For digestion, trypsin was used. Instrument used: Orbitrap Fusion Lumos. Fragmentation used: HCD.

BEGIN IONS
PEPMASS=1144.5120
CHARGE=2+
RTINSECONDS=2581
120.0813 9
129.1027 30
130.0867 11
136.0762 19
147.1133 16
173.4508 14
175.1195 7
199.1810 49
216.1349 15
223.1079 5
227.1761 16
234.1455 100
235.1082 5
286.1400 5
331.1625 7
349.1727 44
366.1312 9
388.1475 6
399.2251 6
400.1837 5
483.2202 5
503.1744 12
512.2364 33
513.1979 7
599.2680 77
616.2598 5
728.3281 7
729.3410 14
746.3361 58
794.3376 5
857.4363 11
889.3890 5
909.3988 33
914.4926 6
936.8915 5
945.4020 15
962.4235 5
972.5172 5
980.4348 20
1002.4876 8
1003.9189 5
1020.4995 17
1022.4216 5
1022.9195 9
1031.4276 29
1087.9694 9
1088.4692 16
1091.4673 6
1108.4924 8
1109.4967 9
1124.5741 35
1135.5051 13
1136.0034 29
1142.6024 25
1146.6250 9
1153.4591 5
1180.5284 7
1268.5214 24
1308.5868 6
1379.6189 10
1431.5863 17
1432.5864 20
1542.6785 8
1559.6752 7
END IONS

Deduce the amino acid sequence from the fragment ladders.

The precursor m/z of 1144.5120 at charge 2+ translates to a neutral mass of 2287.009 Da.

y series (read from the C-terminus; start 19.018, water plus a proton):
y1 147.1133: +128.0955 = K
y2 234.1455: +87.0322 = S
y3 349.1727: +115.0272 = D
y4 512.2364: +163.0637 = Y
y5 599.2680: +87.0316 = S
y6 746.3361: +147.0681 = F
y7 909.3988: +163.0627 = Y
y8 980.4348: +71.0360 = A
y9 1108.4924: +128.0576 = Q
y10 1268.5214: +160.0290 = C(+57.02)
y11 1431.5863: +163.0649 = Y
y12 1559.6752: +128.0889 = K
Last y ion to whole peptide (MH+): 728.34 = a gap that this step does not resolve

With a proton (1.007) as the starting point, the b ladder from the N-terminus reads:
b2 227.1761: +226.1688 = maybe L/I + L/I
b4 399.2251: +172.0490 = a gap consistent with D + G
b(n) 729.3410: +330.1159 = a gap that this step does not resolve
b(n) 857.4363: +128.0953 = K
b(n) 1020.4995: +163.0632 = Y
b(n) 1180.5284: +160.0289 = C(+57.02)
b(n) 1308.5868: +128.0584 = Q
b(n) 1379.6189: +71.0321 = A
b(n) 1542.6785: +163.0596 = Y

Putting the steps together: <gap 226.1688><gap 172.0490><gap 330.1159>KYC[+57.0215]QAYFSYDSK. This is not a full sequence.

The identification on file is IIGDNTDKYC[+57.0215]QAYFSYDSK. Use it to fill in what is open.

226.1688 = II (calculated 226.168)
172.0490 = GD (calculated 172.048)
330.1159 = NTD (calculated 330.118)
The peptide's calculated mass is 2287.010 Da.

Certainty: 0.99
Assigned peaks: [(147.1133, "y1"), (234.1455, "y2"), (349.1727, "y3"), (512.2364, "y4"), (599.2680, "y5"), (746.3361, "y6"), (909.3988, "y7"), (980.4348, "y8"), (1108.4924, "y9"), (1268.5214, "y10"), (1431.5863, "y11"), (1559.6752, "y12"), (945.4020, "y15 2+"), (1031.4276, "y17 2+"), (1087.9694, "y18 2+"), (227.1761, "b2"), (399.2251, "b4"), (729.3410, "b7"), (857.4363, "b8"), (1020.4995, "b9"), (1180.5284, "b10"), (1308.5868, "b11"), (1379.6189, "b12"), (1542.6785, "b13"), (129.1027, "y1-H2O"), (130.0867, "y1-NH3"), (216.1349, "y2-H2O"), (331.1625, "y3-H2O"), (728.3281, "y6-H2O"), (962.4235, "y8-H2O"), (1091.4673, "y9-NH3"), (936.8915, "y15-NH3 2+"), (1022.4216, "y17-H2O 2+"), (1022.9195, "y17-NH3 2+"), (1002.4876, "b9-H2O"), (199.1810, "a2"), (1135.5051, "parent-H2O 2+"), (1136.0034, "parent-NH3 2+"), (235.1082, "internal AY"), (286.1400, "internal IGD"), (366.1312, "internal SYD"), (388.1475, "internal GDNT"), (400.1837, "internal IGDN"), (513.1979, "internal FSYD"), (120.0813, "F immonium"), (136.0762, "Y immonium"), (1088.4692, "y18 2+ M+1"), (1109.4967, "y9 M+1"), (1432.5864, "y11 M+1")]